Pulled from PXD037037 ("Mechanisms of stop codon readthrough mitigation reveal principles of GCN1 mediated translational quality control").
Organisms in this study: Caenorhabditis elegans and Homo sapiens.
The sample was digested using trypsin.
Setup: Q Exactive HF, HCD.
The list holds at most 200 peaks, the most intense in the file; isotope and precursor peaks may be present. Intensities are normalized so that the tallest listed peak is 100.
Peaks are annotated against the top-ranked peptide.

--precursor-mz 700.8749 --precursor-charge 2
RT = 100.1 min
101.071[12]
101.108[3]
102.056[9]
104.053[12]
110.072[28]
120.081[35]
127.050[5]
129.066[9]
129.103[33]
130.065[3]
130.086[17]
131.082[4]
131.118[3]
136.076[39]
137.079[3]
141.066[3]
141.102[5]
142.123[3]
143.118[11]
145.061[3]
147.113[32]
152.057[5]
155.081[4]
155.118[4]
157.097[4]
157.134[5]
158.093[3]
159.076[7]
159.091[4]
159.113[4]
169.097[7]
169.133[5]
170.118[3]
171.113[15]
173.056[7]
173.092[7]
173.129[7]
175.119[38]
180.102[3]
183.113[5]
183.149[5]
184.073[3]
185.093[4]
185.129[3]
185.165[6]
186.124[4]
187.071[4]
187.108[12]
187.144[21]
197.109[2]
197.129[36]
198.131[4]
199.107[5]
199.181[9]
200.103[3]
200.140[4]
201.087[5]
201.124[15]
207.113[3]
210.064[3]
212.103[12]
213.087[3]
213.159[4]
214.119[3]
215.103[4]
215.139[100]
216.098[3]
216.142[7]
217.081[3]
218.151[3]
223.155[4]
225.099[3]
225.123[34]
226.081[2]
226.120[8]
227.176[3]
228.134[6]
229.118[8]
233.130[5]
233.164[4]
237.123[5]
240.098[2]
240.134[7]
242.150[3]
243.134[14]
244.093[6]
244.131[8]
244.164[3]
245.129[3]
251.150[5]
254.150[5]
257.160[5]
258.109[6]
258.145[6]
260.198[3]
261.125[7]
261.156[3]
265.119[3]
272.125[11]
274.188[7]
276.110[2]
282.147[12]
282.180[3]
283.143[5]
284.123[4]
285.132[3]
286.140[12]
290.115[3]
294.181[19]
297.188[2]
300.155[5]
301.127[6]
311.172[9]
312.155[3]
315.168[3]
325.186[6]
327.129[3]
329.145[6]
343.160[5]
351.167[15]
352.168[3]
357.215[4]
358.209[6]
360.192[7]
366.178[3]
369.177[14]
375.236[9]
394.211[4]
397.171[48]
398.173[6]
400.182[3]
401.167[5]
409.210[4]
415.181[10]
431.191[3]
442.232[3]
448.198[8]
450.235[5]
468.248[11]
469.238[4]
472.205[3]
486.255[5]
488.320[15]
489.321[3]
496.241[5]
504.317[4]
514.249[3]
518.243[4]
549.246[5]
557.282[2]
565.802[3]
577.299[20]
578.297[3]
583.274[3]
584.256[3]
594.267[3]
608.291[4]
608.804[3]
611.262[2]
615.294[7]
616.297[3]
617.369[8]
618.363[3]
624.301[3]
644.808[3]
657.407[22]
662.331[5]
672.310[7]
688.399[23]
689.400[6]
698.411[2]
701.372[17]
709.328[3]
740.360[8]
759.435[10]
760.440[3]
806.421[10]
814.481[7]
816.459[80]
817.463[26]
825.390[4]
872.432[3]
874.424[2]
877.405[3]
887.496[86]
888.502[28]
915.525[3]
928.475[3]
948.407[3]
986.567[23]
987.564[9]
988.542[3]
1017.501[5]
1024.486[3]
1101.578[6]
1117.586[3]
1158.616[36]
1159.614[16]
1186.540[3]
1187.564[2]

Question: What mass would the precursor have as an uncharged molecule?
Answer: The neutral mass is 1399.735 Da, from (m/z − 1.00728) × 2.

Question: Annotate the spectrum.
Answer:
y1 175.119
y2 274.188
y3 375.236
y4 488.320
y5 617.369
y6 688.399
y7 759.435
y8 816.459
y9 887.496
y10 986.567
y12 1158.616
b2 243.134
b3 300.155
b4 415.181
b5 514.249
y1-NH3 158.093
y2-NH3 257.160
y3-NH3 358.209
b2-H2O 225.123
b3-H2O 282.147
b4-H2O 397.171
b5-H2O 496.241
b7-H2O 624.301
a1 102.056
a2 215.139
a5 486.255
int. AG-CO 101.071
int. AG 129.066
int. IG-CO 143.118
int. GD-CO 145.061
int. IG 171.113
int. GD 173.056
int. AE-CO 173.092
int. TV-CO 173.129
int. TV-H2O 183.113
int. DV-CO 187.108
int. AGA 200.103
int. AE 201.087
int. TV 201.124
int. DV 215.103
int. VAG 228.134
int. GDV 272.125
int. IGD 286.140
int. GAAE 329.145
int. GDVA 343.160
a2 iso1 216.142
b4-H2O iso1 398.173
y4 iso1 489.321
y6 iso1 689.400
y7 iso1 760.440
y8 iso1 817.463
y9 iso1 888.502
y10 iso1 987.564
y12 iso1 1159.614

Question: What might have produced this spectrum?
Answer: EIGDVAGAAEITVR - almost certain
Likely also present: ITYFHYPADFK (2+), giving y1 147.113, y2 294.181, y3 409.210, y5 577.299, b5 662.331, y6 740.360, b6 825.390, y8 1024.486